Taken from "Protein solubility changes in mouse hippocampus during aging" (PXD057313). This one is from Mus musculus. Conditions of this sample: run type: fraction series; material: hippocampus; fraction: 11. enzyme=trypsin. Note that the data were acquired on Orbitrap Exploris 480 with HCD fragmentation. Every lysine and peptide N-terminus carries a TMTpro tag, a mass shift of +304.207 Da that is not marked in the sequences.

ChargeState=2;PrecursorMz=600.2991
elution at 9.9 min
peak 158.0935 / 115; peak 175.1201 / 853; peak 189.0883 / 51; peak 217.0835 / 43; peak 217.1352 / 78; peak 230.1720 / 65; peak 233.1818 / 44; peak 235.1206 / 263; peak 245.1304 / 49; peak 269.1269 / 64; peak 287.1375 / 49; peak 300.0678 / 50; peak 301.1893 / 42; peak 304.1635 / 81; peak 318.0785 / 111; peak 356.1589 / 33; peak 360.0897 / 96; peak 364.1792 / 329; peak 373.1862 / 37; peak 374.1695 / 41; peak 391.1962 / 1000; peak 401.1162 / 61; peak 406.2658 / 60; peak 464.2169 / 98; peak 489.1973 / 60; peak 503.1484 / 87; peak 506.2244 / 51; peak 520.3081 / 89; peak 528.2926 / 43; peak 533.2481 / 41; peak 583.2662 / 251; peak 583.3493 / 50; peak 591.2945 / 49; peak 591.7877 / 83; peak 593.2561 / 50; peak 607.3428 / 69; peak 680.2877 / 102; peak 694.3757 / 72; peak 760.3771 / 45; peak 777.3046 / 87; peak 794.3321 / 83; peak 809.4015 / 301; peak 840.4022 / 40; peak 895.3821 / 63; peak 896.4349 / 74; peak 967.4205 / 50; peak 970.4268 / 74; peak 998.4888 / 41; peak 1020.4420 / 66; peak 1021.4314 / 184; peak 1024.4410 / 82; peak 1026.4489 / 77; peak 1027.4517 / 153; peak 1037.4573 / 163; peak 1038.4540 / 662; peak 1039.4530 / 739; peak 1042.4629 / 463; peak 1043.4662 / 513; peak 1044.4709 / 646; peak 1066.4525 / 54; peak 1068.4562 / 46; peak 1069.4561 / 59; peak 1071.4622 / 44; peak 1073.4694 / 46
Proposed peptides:
1) TNSSDSER, 0.99
Chemical formula: C40[13C]7H79N13[15N]2O21
Mass error: +7.2 ppm
Share of listed intensity explained: 35%
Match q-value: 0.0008
Protein's organism: Mus musculus
Precursor neutral mass: 1198.584 Da
Residues whose order the peaks leave open: none
Peak annotations: 158.0935 [y1-NH3], 175.1201 [y1], 287.1375 [y2-NH3], 304.1635 [y2], 373.1862 [y3-H2O], 374.1695 [y3-NH3], 391.1962 [y3], 406.2658 [b1], 489.1973 [y4-NH3], 506.2244 [y4], 520.3081 [b2], 591.2945 [p-H2O 2+], 591.7877 [p-NH3 2+], 593.2561 [y5], 607.3428 [b3], 680.2877 [y6], 694.3757 [b4], 777.3046 [y7-NH3], 794.3321 [y7], 809.4015 [b5], 896.4349 [b6]